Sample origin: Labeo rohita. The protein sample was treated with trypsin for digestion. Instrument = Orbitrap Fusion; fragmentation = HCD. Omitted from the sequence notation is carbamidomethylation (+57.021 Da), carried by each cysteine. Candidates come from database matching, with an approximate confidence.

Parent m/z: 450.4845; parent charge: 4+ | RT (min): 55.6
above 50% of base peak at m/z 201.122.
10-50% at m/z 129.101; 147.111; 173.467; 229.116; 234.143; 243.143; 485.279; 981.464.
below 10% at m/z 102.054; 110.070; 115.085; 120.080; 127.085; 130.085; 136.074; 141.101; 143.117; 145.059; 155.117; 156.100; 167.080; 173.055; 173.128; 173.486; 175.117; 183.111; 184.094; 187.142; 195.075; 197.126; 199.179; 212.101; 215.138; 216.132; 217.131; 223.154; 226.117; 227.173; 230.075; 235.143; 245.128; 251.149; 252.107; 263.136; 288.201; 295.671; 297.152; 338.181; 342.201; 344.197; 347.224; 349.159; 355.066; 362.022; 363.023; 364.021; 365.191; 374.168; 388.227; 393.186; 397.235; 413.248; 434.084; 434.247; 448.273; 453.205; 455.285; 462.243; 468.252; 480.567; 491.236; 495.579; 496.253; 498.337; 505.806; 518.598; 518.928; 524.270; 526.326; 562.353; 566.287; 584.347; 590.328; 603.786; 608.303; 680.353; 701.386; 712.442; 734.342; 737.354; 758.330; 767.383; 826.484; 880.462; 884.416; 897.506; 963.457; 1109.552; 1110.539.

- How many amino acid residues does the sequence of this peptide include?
  15 amino acid residues.

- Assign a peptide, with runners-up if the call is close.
  1. DLPNHLKPFECTLSK - confident, 99%

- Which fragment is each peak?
  102.054: Imm-E; 110.070: Imm-H; 120.080: Imm-F; 129.101: y_1-H2O; 130.085: y_1-NH3; 147.111: y_1; 201.122: a_2; 216.132: y_2-H2O; 229.116: b_2; 234.143: y_2; 347.224: y_3; 349.159: internal PNH; 365.191: internal NHL; 374.168: internal PFE; 448.273: y_4; 462.243: internal LPNH; 491.236: y_8++; 524.270: y_13+++; 608.303: y_5; 680.353: y_11++; 884.416: y_7; 963.457: y_8-H2O; 981.464: y_8; 1109.552: y_9
Another precursor seems to contribute: DLLLANKVPAAAR (3+), giving 175.117: y_1; 342.201: b_3; 388.227: y_4; 455.285: b_4; 485.279: y_5; 584.347: y_6; 712.442: y_7; 826.484: y_8